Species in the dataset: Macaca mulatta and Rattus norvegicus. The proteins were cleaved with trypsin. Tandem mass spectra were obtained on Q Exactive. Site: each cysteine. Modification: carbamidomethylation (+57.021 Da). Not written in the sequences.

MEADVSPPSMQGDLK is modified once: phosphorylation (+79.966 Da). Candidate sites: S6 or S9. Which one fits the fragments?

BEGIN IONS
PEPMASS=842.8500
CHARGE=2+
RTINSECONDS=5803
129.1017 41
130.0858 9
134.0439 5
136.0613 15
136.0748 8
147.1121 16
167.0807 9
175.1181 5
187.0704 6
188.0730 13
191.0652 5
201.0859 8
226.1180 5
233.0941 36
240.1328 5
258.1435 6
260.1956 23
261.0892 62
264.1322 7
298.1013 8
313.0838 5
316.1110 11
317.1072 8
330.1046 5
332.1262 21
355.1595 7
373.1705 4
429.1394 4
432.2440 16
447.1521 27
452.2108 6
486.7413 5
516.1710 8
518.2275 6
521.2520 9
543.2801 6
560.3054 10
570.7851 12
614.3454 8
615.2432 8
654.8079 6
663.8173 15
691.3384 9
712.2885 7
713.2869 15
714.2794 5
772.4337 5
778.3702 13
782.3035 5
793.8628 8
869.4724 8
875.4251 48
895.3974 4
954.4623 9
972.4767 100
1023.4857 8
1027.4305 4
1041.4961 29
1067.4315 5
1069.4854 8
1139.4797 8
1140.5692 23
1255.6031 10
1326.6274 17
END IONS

What is seen for y7+ at 778.3702, y8+ at 875.4251 and y9+ at 972.4767 fits S6 and does not fit S9. The site is S6, and the peptide is written MEADVS[+79.9663]PPSMQGDLK.

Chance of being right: 99%
Peak annotations: y1+ (147.11), y2+ (260.20), y4+ (432.24), y5+ (560.31), y6+ (691.34), y7+ (778.37), y8+ (875.43), y9+ (972.48), y9++ (486.74), y10+ (1139.48), b2+ (261.09), b3+ (332.13), b4+ (447.15), y1-H2O+ (129.10), y1-NH3+ (130.09), y5-NH3+ (543.28), y9-H2O+ (954.46), y10-H3PO4+ (1041.50), y10-H3PO4++ (521.25), y11-H3PO4+ (1140.57), y11-H3PO4++ (570.79), y12-H3PO4+ (1255.60), y13-H3PO4+ (1326.63), y13-H3PO4++ (663.82), b4-H2O+ (429.14), b6-H3PO4+ (615.24), b7-H3PO4+ (712.29), a2+ (233.09), prec-H3PO4++ (793.86), internal-AD (187.07), internal-EA (201.09), internal-EAD-H2O (298.10), internal-EAD (316.11)